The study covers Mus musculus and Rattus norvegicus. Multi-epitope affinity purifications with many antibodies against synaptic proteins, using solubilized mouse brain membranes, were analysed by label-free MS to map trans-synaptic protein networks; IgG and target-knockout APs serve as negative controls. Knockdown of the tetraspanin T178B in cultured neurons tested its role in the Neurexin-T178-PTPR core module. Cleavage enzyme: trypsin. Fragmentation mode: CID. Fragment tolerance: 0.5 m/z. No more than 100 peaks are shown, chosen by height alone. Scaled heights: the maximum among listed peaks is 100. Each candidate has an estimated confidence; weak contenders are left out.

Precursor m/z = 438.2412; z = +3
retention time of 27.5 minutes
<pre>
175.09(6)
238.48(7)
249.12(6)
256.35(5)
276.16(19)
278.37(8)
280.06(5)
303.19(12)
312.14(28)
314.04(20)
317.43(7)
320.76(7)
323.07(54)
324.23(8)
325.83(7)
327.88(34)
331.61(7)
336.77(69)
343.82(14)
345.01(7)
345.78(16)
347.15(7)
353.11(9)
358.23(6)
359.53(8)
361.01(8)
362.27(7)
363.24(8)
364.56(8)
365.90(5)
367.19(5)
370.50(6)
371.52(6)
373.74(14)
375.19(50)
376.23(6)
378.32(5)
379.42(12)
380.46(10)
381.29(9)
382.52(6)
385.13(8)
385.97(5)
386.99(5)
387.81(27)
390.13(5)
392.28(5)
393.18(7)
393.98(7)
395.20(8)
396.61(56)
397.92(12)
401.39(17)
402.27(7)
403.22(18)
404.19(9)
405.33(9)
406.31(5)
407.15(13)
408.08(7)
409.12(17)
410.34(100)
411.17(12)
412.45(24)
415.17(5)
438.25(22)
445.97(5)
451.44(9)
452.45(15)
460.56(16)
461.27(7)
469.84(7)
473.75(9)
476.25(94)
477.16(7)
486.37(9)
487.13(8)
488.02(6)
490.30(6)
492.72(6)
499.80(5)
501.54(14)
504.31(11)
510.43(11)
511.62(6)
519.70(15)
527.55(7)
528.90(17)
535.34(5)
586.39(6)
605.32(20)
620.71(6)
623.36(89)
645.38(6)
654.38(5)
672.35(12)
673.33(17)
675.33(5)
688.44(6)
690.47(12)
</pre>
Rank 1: QKHQS[-18.0106]VFTVTR (0.75) or anything else (0.25)
Precursor neutral mass: 1311.702 Da
Identified fragments: y1 = 175.09, y2 = 276.16, y5++ = 312.14, b6-H2O++ = 336.77, b6++ = 345.78, y3 = 375.19, y7++ = 396.61, b7-H2O++ = 410.34, y4 = 476.25, y4 isotope = 477.16, b4-H2O = 504.31, y9++ = 528.90, y5 = 623.36, b6 = 690.47